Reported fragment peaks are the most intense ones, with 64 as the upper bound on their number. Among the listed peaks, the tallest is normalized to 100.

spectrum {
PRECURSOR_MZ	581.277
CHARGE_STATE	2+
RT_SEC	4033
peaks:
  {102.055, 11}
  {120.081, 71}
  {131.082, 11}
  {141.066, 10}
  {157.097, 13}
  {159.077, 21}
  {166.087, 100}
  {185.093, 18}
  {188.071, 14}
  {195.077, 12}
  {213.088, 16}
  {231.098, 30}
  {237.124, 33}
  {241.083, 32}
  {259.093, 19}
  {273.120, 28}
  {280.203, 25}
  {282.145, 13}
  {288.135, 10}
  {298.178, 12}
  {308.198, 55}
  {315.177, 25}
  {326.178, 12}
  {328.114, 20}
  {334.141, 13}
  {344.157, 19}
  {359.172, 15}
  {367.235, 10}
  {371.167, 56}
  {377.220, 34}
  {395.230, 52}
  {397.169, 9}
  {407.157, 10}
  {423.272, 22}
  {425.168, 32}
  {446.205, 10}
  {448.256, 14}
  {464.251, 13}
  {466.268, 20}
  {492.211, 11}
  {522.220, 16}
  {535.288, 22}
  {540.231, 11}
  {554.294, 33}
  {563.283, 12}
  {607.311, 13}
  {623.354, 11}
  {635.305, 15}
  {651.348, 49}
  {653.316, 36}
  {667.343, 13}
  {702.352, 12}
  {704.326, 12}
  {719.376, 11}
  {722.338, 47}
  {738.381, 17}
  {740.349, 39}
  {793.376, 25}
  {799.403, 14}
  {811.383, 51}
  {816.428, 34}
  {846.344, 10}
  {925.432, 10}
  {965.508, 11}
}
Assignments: 166.087 y1, 237.124 y2, 719.376 y7, 816.428 y8, 259.093 b2, 540.231 b5, 653.316 b6, 740.349 b7, 811.383 b8, 925.432 b9, 334.141 y3-NH3, 492.211 y5-NH3, 702.352 y7-NH3, 799.403 y8-NH3, 241.083 b2-H2O, 328.114 b3-H2O, 425.168 b4-H2O, 522.220 b5-H2O, 635.305 b6-H2O, 722.338 b7-H2O, 793.376 b8-H2O, 102.055 a1, 231.098 a2, 131.082 internal SA-CO, 141.066 internal SA-H2O, 157.097 internal SP-CO, 159.077 internal SA, 185.093 internal SP, 273.120 internal SAN, 282.145 internal SPP, 298.178 internal PLS, 308.198 internal PPL, 344.157 internal SANA, 395.230 internal SPPL, 466.268 internal PPLSA, 554.294 internal PLSANA, 120.081 imm. F
Ranking: {"EESPPLSANAF": "almost certain, 99%"}
Modifications: none; Formula: C51H76N12O19; Calculated monoisotopic mass: 1160.5350 Da; Explained intensity: 68%; Bonds covered: 9 of 10; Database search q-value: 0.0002; Protein match: Nuclear receptor corepressor 2 (NCOR2, Q9Y618); Residues: 2355-2365; Neutral mass: 1160.539 Da

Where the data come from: The specimen is from Homo sapiens. The experiment did not involve protease digestion of the sample. Data were collected on Orbitrap Fusion.